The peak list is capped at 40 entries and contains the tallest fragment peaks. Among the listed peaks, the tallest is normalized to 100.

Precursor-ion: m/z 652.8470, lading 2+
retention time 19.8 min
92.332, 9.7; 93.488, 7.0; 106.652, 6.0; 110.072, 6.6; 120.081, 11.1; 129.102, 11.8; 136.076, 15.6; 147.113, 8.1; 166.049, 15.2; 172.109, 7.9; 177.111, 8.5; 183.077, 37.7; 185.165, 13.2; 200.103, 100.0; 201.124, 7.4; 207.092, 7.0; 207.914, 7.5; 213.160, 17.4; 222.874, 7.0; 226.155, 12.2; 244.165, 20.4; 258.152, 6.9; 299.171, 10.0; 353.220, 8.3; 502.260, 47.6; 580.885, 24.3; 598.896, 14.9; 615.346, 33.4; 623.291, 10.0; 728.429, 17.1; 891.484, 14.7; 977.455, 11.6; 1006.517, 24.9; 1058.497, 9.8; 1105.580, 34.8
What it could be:
* AQVDYILGSNPK	99%
Elemental formula: C58H93N15O19
Error: +1.7 ppm
Bonds covered: 8 of 11
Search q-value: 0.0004
Order taken from the database: A1-Q2, G8-N10
Fragment ions: 200.10 = b2, 502.26 = y5, 183.08 = b2-17, 1105.58 = y10, 615.35 = y6, 1006.52 = y9, 244.17 = y2, 728.43 = y7, 136.08 = imm Y, 891.48 = y8, 226.16 = y2-18, 129.10 = y1-18, 299.17 = b3, 147.11 = y1, 172.11 = a2

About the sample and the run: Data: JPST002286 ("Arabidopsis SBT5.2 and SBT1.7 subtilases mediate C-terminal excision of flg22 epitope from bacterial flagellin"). Sample conditions: organism: Arabidopsis thaliana; strain: Columbia; material: native 2D gel piece of submerged culture medium; genotype: wild type; medium: B5 liquid medium with 1% sucrose; extract: in-gel Lys-C/trypsin digest. The proteins had been digested by trypsin. These are HCD spectra acquired on Q Exactive.